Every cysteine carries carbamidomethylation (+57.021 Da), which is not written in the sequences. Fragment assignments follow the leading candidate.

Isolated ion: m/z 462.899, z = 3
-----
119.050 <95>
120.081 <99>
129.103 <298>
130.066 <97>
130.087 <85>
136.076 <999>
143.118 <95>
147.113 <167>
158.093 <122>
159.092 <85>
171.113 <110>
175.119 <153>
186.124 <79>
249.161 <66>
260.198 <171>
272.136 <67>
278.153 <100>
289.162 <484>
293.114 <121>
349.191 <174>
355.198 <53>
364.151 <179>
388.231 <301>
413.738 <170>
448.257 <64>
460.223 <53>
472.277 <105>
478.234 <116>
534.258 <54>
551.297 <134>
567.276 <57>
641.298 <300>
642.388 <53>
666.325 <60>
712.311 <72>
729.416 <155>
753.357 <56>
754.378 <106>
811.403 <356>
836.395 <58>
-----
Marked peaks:
y1: 175.119
y3: 289.162
y4: 388.231
y5: 551.297
y6: 666.325
y7: 753.357
b3: 349.191
b4: 448.257
b7: 836.395
y1-NH3: 158.093
y3-NH3: 272.136
int. GK: 186.124
Imm-Y: 136.076
Imm-W: 159.092
Best hit: YGKVWSDYVGGR
Confidence: 99%
Modified residues: none; Chemical formula: C64H91N17O18; Calculated mass: 1385.6728 Da; Matched intensity: 46%; Bond coverage: 8 of 11; Protein: Zymogen granule membrane protein 16 (ZG16, O60844); Protein positions: 68-79; Taxon: Homo sapiens; Measured neutral mass: 1385.675 Da

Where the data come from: Organism: Homo sapiens. Experimental condition: material: colon mucosa biopsy (sigmoid); clinical group: healthy control; method: nanoLC C18, Q Exactive Plus, positive DDA, label-free. Proteins were cut into peptides with trypsin. Fragmentation | HCD.